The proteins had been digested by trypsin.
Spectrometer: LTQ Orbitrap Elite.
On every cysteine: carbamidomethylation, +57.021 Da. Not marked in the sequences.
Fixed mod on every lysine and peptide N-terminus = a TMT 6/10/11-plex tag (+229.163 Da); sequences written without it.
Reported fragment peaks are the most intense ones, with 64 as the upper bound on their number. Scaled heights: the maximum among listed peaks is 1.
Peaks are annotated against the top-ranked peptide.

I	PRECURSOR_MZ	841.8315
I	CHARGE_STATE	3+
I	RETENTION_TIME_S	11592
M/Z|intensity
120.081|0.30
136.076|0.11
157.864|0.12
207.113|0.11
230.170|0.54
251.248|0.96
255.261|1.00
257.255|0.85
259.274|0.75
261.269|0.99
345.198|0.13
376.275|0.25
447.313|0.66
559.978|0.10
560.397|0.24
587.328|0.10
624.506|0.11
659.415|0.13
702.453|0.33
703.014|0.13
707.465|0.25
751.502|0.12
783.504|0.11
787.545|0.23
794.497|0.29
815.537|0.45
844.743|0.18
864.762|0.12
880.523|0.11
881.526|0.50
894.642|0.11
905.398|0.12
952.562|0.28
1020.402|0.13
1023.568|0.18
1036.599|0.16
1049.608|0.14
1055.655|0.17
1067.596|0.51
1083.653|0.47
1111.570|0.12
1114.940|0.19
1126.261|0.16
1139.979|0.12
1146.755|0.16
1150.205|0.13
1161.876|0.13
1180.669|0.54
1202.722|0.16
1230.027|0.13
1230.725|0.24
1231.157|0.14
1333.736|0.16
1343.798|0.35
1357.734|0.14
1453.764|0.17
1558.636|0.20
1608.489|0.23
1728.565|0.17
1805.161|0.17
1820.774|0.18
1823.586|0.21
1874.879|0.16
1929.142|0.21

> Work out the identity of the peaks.
  120.08 F immonium
  230.17 cleaved tag
  345.20 b1
  376.28 y1
  447.31 y2
  560.40 y3
  702.45 b2
  707.47 y4
  787.55 a3
  794.50 y5
  815.54 b3
  881.53 y6
  952.56 y7
  1055.66 a6
  1067.60 y8
  1083.65 b6
  1180.67 y9
  1202.72 a7
  1230.73 b7
  1343.80 b8

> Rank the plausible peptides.
DKIPGNFLLDASSFIAK - 0.99

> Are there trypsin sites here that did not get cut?
1; cleavage was missed after K2.